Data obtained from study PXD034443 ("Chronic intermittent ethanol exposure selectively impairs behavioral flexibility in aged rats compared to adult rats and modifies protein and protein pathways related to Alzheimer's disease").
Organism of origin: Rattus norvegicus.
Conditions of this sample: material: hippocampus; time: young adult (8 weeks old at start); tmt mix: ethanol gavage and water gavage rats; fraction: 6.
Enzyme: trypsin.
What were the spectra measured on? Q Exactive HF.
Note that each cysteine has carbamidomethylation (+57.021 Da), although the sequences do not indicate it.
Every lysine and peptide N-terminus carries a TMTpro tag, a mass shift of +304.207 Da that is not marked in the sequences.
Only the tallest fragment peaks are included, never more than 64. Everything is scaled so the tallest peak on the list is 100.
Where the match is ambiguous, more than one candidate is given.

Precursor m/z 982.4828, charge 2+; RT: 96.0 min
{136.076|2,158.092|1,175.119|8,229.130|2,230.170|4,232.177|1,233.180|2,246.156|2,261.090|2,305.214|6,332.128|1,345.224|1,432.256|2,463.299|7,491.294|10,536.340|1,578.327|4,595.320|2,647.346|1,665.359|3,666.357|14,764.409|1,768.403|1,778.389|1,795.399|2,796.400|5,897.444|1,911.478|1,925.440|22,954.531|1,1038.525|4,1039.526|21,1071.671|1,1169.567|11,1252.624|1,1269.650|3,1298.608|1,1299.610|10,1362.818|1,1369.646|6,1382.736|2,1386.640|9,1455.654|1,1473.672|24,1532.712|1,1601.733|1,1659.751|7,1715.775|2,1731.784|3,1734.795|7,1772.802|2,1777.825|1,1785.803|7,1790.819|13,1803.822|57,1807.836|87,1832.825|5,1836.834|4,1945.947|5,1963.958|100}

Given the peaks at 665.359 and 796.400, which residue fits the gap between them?
It works out to 131.041, which fits methionine (M) (residue mass 131.040).

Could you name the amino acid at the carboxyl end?
Arginine [R].

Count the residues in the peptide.
14 amino acid residues.

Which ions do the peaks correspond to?
136.076 Imm-Y; 158.092 y1-NH3; 175.119 y1; 229.130 y2-NH3; 246.156 y2; 305.214 intact tag; 332.128 MEA internal; 345.224 y3; 432.256 y4; 463.299 a1; 491.294 b1; 578.327 b2; 595.320 y5; 647.346 b3-H2O; 665.359 b3; 666.357 y6; 768.403 a4; 778.389 b4-H2O; 795.399 y7; 796.400 b4; 897.444 a5; 925.440 b5; 1038.525 b6; 1039.526 y9; 1169.567 b7; 1298.608 b8; 1299.610 y11; 1369.646 b9; 1386.640 y12; 1455.654 y13-H2O; 1473.672 y13; 1532.712 b10; 1601.733 b11-H2O; 1963.958 prec

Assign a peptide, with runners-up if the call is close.
WSSMEIMEAYSVAR
P(correct): 99%